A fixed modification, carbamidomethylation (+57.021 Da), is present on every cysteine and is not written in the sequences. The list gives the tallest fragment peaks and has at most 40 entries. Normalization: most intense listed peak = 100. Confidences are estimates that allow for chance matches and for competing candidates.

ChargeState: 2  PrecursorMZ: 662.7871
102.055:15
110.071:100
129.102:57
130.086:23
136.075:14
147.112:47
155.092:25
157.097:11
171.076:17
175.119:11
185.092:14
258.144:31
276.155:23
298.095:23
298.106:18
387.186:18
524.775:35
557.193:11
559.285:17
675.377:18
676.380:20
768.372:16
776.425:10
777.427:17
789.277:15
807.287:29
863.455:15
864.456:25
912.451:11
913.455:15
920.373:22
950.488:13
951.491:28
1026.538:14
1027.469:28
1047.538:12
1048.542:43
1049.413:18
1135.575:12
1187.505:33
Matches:
1. HCCVSYLQ[+0.9840]EK | confident, 99%
Modifications: deamidation on Q8 | Molecular formula: C55H85N15O19S2 | Precursor mass error: +0.7 ppm | Matched intensity: 57% | Backbone bonds with an ion: 7 of 9 | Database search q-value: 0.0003 | Protein: Fibulin-2 (FBLN2, P98095) | Location: 478-487 | Species: Homo sapiens | Residues whose order the peaks leave open: C3-V4, S5-Y6
Assigned peaks:
  102.055 Imm-E
  110.071 Imm-H
  129.102 y1-H2O
  130.086 y1-NH3
  136.075 Imm-Y
  147.112 y1
  258.144 y2-H2O
  276.155 y2
  298.095 b2
  387.186 y3-H2O
  557.193 b4
  768.372 y6
  789.277 b6-H2O
  807.287 b6
  920.373 b7
  1027.469 y8
  1049.413 b8
  1187.505 y9

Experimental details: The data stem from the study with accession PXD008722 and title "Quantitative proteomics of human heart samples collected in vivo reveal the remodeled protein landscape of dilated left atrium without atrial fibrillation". Source species: Homo sapiens. Conditions of this sample: material: right atrium biopsy; clinical group: mitral valve regurgitation; fraction: 12. The proteins underwent trypsin digestion. The measurements used Q Exactive as the mass spectrometer and HCD for fragmentation.